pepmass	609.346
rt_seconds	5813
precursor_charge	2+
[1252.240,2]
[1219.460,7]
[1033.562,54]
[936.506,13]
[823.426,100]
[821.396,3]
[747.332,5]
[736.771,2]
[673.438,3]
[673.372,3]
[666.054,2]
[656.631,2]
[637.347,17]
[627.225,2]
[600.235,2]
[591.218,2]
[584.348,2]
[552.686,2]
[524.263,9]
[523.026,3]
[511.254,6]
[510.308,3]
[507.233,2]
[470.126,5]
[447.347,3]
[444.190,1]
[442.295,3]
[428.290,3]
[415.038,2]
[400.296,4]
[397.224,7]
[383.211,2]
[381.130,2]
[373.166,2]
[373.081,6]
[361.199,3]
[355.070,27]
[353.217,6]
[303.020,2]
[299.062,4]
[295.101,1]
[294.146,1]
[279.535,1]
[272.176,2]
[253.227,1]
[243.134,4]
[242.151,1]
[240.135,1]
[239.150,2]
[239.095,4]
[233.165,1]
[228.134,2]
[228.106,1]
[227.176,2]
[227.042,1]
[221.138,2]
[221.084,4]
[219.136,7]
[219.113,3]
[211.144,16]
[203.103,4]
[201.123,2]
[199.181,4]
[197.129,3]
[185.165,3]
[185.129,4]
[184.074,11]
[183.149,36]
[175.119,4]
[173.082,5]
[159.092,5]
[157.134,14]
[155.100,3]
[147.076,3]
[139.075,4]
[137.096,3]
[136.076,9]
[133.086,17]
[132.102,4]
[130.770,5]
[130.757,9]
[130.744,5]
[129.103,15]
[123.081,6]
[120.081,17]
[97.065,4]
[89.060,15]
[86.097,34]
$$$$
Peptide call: AIPIWLYWR
Confidence: confident, 99%
Theoretical neutral mass: 1216.6757 Da; Share of listed intensity explained: 53%; Bonds covered: 7 of 8; Source protein: Translocon-associated protein subunit gamma (SSR3, Q9UNL2); Species: Homo sapiens; Observed mass: 1216.677 Da; Order not fixed by the main ion series: A1-I2
Peak annotations:
86.097  immonium L/I
136.076  immonium Y
157.134  a2
159.092  immonium W
175.119  y1
183.149  internal IP-28
185.129  b2
211.144  internal IP
361.199  y2
397.224  internal PIW
507.233  y3-17
510.308  internal IPIW
524.263  y3
637.347  y4
673.372  internal PIWLY
823.426  y5
936.506  y6
1033.562  y7

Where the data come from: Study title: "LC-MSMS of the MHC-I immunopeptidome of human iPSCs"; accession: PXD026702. The biological source of the sample is Homo sapiens. The sample: strain: Fibro-iPSC; material: cells; treatment: untreated; extract: MHC class I immunoprecipitation (W6/32). Protease treatment was omitted before the peptides were measured. The instrument in this experiment was Q Exactive HF.